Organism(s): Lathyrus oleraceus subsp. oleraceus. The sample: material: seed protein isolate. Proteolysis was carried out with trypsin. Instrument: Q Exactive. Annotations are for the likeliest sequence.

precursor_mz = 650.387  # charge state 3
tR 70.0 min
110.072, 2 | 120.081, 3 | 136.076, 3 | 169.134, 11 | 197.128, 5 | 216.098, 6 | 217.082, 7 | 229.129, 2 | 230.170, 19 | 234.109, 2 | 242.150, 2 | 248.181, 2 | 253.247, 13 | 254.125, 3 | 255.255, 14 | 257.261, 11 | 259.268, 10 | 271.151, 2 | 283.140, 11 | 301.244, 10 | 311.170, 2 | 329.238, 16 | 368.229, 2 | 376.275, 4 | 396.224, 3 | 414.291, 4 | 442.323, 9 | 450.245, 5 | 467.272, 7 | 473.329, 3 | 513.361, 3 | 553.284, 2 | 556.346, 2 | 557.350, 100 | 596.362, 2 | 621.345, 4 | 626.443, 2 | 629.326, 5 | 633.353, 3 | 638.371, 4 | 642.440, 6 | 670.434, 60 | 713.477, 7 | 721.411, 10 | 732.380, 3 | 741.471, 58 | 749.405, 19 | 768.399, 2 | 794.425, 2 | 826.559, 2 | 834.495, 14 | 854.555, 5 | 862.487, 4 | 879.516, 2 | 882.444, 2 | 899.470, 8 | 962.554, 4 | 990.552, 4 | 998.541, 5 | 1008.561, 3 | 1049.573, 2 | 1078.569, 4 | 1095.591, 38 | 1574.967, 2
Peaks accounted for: y2 at 234.11, y6 at 629.33, y8 at 899.47, y9 at 998.54, y10 at 1095.59, b1 at 329.24, b2 at 442.32, b3 at 557.35, b4 at 670.43, b5 at 741.47, b6 at 854.56, y2-H2O at 216.10, y2-NH3 at 217.08, y7-NH3 at 768.40, y8-NH3 at 882.44, y10-NH3 at 1078.57, a1 at 301.24, a4 at 642.44, a5 at 713.48, a6 at 826.56, internal PV-CO at 169.13, internal PV at 197.13, internal QL at 242.15, internal NR at 271.15, internal PGQ at 283.14, internal PVN at 311.17, internal PGQL at 396.22, internal PVNR at 467.27, internal PVNRPG at 621.35, tag ion at 230.17
Sequence: [TMT6plex]-VLDLAIPVNRPGQLQS (0.50); [TMT6plex]-VLDLAIPVNRPGQIQS (0.50)
I/L variants: identical fragment masses.
Observed mass: 1948.139 Da